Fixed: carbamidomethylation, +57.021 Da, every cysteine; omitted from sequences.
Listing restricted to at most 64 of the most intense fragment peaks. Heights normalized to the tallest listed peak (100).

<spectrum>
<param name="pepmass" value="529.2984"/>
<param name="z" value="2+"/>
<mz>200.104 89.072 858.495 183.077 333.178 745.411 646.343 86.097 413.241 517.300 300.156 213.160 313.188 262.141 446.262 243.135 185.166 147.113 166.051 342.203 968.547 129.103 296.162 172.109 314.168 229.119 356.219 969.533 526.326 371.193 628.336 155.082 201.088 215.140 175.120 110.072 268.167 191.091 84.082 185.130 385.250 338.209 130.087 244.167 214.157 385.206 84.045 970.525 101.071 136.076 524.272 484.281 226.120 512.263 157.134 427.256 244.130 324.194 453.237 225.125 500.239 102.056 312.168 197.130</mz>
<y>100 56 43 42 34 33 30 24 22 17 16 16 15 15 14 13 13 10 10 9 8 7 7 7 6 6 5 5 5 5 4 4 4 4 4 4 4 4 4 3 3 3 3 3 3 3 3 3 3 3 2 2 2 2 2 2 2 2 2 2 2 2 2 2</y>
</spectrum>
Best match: AQLVEAIADK
Assignment confidence: 0.99
Chemical formula: C46H80N12O16
Monoisotopic mass: 1056.5815 Da
Cleavages seen: 8 of 9
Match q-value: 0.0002
Source protein: DNA-binding protein (SRIMR7_11350, A0ABY3YXR5)
Species: Streptomyces rimosus
Peak annotations: [(84.045, "immonium E-H2O"), (84.082, "immonium K-NH3"), (86.097, "immonium L/I"), (101.071, "immonium Q"), (102.056, "immonium E"), (129.103, "y1-H2O"), (130.087, "y1-NH3"), (147.113, "y1"), (157.134, "internal AI-CO"), (172.109, "a2"), (183.077, "b2-NH3"), (185.130, "internal AI"), (185.166, "internal LV-CO"), (200.104, "b2"), (201.088, "internal EA"), (213.160, "internal LV"), (229.119, "internal VE"), (244.130, "y2-H2O"), (262.141, "y2"), (296.162, "b3-NH3"), (300.156, "internal VEA"), (313.188, "b3"), (324.194, "internal LVE-H2O"), (333.178, "y3"), (342.203, "internal LVE"), (371.193, "internal AIAD"), (413.241, "internal LVEA"), (446.262, "y4"), (517.300, "y5"), (524.272, "b5-NH3"), (628.336, "y6-H2O"), (646.343, "y6"), (745.411, "y7"), (858.495, "y8"), (968.547, "y9-H2O"), (969.533, "y9-NH3")]

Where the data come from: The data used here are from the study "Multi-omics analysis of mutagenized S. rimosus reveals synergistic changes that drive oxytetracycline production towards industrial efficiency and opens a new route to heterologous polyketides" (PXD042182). This sample is of Streptomyces rimosus subsp. rimosus origin. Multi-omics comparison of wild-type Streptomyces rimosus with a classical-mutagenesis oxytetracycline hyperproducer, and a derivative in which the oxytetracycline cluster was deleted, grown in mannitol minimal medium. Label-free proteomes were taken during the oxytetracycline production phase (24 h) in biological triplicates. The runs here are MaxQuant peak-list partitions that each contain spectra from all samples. Experimental condition: material: cells. Enzyme used for proteolysis: trypsin. Analysis was carried out on Q Exactive HF. Charge deconvolution was applied to those fragments whose charge was readable.